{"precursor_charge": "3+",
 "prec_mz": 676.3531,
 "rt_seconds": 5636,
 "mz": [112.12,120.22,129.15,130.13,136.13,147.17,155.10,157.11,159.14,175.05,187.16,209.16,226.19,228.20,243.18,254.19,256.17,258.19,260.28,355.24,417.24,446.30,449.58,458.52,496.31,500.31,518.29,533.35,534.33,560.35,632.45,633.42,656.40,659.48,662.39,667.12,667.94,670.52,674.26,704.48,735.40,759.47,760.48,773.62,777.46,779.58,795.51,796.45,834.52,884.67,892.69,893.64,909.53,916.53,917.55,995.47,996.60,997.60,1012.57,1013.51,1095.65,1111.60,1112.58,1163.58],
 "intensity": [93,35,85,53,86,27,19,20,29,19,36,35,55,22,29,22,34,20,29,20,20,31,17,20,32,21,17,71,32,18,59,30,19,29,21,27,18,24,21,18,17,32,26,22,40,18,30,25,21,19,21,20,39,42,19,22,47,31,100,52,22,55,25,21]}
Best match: NKPGVYTK[+27.9949]VCNYVSWIK
Posterior probability: 0.30
Alternatives: NKPGVYT[+27.9949]KVCNYVSWIK (confidence 0.10)
Same sequence; the site is what is uncertain.
Neutral mass: 2026.037 Da
Marked peaks (best match):
129.15  y1-H2O
136.13  immonium Y
147.17  y1
159.14  immonium W
226.19  b2-NH3
243.18  b2
260.28  y2
446.30  y3
496.31  b5
533.35  y4
534.33  y4 iso1
632.45  y5
633.42  y5 iso1
659.48  b6
670.52  prec-H2O(3+)
795.51  y6
909.53  y7
916.53  b8
917.55  b8 iso1
995.47  y8-NH3
1012.57  y8
1013.51  y8 iso1
1111.60  y9
1112.58  y9 iso1

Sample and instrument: Taxon: Homo sapiens. The sample: strain: HEK-293T/17; material: cells, whole-cell extract; extract: streptavidin affinity purification, on-bead tryptic digest. Protease for the digest: trypsin. Mass spectrometer: Orbitrap Fusion. Fragmentation method: HCD. Low-resolution MS/MS; allow 0.5 m/z on fragment masses.